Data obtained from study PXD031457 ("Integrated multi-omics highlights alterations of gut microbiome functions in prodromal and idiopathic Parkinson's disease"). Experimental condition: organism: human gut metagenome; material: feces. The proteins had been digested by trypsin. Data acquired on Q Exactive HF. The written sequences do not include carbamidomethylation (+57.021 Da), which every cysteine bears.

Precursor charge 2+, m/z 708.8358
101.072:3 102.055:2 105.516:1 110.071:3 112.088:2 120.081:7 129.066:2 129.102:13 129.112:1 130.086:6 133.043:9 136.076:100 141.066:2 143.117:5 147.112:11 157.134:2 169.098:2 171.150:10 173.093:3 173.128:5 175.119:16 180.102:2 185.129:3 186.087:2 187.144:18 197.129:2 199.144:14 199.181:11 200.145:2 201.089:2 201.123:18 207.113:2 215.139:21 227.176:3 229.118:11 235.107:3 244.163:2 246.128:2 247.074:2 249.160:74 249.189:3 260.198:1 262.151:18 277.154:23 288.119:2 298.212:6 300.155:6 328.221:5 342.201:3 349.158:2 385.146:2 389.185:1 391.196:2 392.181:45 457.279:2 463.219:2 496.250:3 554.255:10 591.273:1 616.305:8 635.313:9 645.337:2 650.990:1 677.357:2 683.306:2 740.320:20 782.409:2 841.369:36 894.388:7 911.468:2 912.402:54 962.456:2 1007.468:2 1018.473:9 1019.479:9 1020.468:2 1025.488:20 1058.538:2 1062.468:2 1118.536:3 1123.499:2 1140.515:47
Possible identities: {"YIDIATGEYESR": 0.99}
Elemental formula: C62H93N15O23 | Calculated monoisotopic mass: 1415.6569 Da | Precursor mass error: +0.1 ppm | Bond coverage: 9 of 11 | Precursor neutral mass: 1415.657 Da | Residues whose order the peaks leave open: Y1-I2, G7-E8
Assigned peaks: Y immonium (136.076); a2 (249.160); y8 (912.402); y10 (1140.515); b3 (392.181); y7 (841.369); b2 (277.154); y6 (740.320); y9 (1025.488); y2 (262.151); int(ID-CO) (201.123); y1 (175.119); int(ID) (229.118); y4 (554.255); y8-H2O (894.388); int(DIA) (300.155); int(IDI) (342.201); int(AT) (173.093); int(IA) (185.129); E immonium (102.055); int(IA-CO) (157.134); y3 (391.196); R-NH3 immonium (112.088); y10-NH3 (1123.499); int(TGE) (288.119); y9-H2O (1007.468); R immonium (129.112)